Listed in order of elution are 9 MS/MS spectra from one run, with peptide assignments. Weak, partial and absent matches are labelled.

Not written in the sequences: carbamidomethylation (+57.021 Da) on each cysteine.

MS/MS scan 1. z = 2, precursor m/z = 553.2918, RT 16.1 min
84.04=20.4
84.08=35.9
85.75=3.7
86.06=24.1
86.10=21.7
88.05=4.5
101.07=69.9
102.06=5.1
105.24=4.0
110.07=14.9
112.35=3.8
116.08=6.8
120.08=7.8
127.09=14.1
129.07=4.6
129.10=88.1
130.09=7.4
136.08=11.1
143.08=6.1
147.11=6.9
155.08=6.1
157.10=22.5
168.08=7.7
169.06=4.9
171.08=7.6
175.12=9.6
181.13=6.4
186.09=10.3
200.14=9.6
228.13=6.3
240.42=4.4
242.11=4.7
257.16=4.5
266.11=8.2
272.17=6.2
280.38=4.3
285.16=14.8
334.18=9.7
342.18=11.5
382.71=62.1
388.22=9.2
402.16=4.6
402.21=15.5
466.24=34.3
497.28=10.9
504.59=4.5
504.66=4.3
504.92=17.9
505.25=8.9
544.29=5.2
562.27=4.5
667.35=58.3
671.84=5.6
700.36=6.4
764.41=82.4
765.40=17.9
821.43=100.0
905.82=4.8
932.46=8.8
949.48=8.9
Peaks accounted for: no ion series assigned
Possible identities: none found

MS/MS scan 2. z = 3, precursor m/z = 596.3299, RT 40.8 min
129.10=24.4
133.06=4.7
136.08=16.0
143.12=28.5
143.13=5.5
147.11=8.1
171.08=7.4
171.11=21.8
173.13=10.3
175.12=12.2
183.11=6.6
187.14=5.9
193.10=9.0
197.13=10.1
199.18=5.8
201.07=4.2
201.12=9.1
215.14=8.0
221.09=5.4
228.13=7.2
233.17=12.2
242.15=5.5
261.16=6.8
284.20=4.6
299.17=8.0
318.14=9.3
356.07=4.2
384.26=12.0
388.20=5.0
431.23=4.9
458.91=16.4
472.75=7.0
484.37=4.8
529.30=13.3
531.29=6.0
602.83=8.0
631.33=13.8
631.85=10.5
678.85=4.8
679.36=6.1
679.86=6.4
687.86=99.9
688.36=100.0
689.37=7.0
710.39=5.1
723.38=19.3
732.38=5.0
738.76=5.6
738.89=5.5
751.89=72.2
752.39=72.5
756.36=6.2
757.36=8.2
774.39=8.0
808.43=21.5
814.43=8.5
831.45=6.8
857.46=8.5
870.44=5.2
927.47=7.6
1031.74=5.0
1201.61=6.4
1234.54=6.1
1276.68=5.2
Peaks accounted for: {"147.11": "y1 +K", "602.83": "y11^2", "631.33": "y12^2 +G", "687.86": "y13^2 +L", "752.39": "y14^2 +E", "171.11": "b2 +LG", "284.20": "b3 +L", "129.10": "y1-H2O", "679.36": "y13-NH3^2", "143.12": "a2", "242.15": "internal-LGA", "136.08": "imm. Y", "679.86": "y13-NH3^2 isotope", "688.36": "y13^2 isotope"}
Possible identities:
1. LGLELGANYAVNPAKEK 0.55
2. other 0.45

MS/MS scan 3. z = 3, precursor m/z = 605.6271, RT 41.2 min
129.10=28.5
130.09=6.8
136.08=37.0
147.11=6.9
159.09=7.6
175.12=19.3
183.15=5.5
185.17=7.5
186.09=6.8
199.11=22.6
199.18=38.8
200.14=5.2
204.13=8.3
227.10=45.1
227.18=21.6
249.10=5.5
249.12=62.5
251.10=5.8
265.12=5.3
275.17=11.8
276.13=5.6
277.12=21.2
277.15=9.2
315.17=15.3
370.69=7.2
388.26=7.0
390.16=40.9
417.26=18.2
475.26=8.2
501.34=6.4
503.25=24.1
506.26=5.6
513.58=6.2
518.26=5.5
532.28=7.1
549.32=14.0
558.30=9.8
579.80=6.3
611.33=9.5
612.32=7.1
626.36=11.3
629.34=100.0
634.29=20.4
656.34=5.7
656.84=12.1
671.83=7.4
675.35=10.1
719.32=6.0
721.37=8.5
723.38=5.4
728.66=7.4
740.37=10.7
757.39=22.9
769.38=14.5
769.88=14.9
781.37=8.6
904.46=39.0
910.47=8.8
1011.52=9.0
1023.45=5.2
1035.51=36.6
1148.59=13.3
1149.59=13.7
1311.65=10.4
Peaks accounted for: no ion series assigned
Possible identities: unidentified

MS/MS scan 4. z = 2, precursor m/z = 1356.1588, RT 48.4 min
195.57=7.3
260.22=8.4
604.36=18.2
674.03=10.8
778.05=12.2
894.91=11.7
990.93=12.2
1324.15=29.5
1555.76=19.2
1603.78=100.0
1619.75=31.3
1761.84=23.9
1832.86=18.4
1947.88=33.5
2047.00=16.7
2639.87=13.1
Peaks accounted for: {"604.36": "y5", "1603.78": "y15", "1761.84": "y17 +GT", "1832.86": "y18 +A", "1947.88": "y19 +D", "2047.00": "y20 +V", "1324.15": "precursor-CH4SO^2"}
Possible identities:
1. GISM(ox)FLVDAGTPGLSTGNEEDKMGIR 0.60
2. other 0.40

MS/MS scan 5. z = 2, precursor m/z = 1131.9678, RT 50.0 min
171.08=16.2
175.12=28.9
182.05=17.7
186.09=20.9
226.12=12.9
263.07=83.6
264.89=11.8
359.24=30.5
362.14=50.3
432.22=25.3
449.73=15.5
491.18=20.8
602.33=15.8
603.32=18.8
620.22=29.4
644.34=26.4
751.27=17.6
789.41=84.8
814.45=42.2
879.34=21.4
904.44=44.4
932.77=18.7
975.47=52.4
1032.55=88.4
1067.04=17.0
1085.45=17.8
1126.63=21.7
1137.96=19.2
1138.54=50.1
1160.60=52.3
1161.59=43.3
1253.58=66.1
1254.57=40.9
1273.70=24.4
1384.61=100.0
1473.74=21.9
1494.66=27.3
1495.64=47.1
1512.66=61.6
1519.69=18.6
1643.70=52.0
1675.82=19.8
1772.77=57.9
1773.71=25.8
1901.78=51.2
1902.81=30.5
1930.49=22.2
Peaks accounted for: {"175.12": "y1 +R", "359.24": "y3 +AI", "603.32": "y5 +ED", "789.41": "y7 +SV", "904.44": "y8 +D", "975.47": "y9 +A", "1138.54": "y10 +Y", "1253.58": "y11 +D", "1384.61": "y12 +M", "1512.66": "y13 +Q", "1643.70": "y14 +M", "1772.77": "y15 +E", "1901.78": "y16 +E", "263.07": "b2 +DM(ox)", "362.14": "b3 +V", "491.18": "b4 +E", "620.22": "b5 +E", "751.27": "b6 +M", "879.34": "b7 +Q", "1494.66": "y13-H2O", "1495.64": "y13-NH3"}
Possible identities:
1. DM(ox)VEEMQMDYADSVEDAIR 0.99
Chemical formula: C91H143N23O38S3 | Theoretical neutral mass: 2261.9127 Da | Precursor error: +3.7 ppm | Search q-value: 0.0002

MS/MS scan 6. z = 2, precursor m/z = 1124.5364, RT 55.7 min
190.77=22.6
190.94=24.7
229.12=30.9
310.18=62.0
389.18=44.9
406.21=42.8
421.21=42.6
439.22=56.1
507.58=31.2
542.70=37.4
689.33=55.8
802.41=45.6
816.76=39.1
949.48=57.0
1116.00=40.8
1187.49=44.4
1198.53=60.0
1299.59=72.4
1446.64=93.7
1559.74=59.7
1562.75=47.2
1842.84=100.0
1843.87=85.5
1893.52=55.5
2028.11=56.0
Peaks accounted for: {"310.18": "y2 +YK", "439.22": "y3 +E", "1198.53": "y10", "1299.59": "y11 +T", "1446.64": "y12 +F", "1559.74": "y13 +I", "1842.84": "y16 +PAD", "406.21": "b3 +KYN", "689.33": "b6 +PAD", "802.41": "b7 +I", "949.48": "b8 +F", "421.21": "y3-H2O", "389.18": "b3-NH3", "1116.00": "precursor-NH3^2", "229.12": "internal-DI"}
Possible identities:
1. KYNPADIFTGEMDDLVEYK 0.90
Chemical formula: C101H150N22O34S | Theoretical neutral mass: 2247.0406 Da | Precursor error: +7.9 ppm | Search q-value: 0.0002

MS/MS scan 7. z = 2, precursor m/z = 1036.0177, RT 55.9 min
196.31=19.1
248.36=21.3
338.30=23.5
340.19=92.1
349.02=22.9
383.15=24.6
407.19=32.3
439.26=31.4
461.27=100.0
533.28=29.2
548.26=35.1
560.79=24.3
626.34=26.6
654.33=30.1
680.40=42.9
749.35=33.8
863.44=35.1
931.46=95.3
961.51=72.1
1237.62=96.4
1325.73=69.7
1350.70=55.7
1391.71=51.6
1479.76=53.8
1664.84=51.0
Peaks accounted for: {"533.28": "y4", "749.35": "y6 +SE", "961.51": "y8 +VI", "1237.62": "y10 +EF", "1350.70": "y11 +I", "1479.76": "y12 +E", "1664.84": "y14 +GQ", "407.19": "b3 +KYD", "1391.71": "b12-H2O"}
Possible identities:
1. KYDGQEIEFVISEFNPR 0.90
Chemical formula: C94H139N23O30 | Theoretical neutral mass: 2070.0058 Da | Precursor error: +7.3 ppm | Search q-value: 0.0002

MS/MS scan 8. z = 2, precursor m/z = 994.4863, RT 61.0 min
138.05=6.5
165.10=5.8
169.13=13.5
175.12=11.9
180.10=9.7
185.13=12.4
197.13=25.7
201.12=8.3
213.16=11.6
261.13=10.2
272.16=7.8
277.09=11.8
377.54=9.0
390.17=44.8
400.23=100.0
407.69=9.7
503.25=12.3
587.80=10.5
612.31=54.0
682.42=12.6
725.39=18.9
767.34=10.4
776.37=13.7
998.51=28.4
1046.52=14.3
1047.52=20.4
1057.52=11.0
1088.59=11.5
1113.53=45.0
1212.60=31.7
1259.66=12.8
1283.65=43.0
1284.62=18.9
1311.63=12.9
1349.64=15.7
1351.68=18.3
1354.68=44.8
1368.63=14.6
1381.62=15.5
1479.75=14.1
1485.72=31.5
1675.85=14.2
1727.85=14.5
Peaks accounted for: {"175.12": "y1 +R", "400.23": "y3 +PQ", "612.31": "y5 +PD", "725.39": "y6 +I", "998.51": "y8 +SW", "1113.53": "y9 +D", "1212.60": "y10 +V", "1283.65": "y11 +A", "1354.68": "y12 +A", "1485.72": "y13 +M", "1727.85": "y15 +EL", "261.13": "b2 +IM(ox)", "390.17": "b3 +E", "503.25": "b4 +L", "776.37": "b7 +MAA", "197.13": "b2-CH4SO", "277.09": "internal-M(ox)E"}
Possible identities:
1. IM(ox)ELMAAVDSWIPDPQR 0.99
Chemical formula: C87H138N22O27S2 | Theoretical neutral mass: 1986.9543 Da | Precursor error: +1.9 ppm | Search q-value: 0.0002

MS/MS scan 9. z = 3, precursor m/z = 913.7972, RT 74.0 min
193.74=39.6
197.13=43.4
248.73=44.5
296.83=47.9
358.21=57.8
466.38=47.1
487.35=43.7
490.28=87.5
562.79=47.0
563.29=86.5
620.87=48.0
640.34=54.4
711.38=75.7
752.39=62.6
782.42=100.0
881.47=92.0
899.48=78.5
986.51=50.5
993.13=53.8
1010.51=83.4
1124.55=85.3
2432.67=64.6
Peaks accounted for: no ion series assigned
Possible identities: unassigned

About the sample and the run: The study covers Anaerostipes caccae and Pseudoramibacter alactolyticus. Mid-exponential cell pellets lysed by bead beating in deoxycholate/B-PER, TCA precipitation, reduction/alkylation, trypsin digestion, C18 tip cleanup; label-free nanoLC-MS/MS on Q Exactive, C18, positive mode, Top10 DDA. Sample conditions: material: cells; time: mid-exponential phase. Enzymatic digestion was performed using trypsin. The instrument in this experiment was Q Exactive; ions were fragmented by HCD.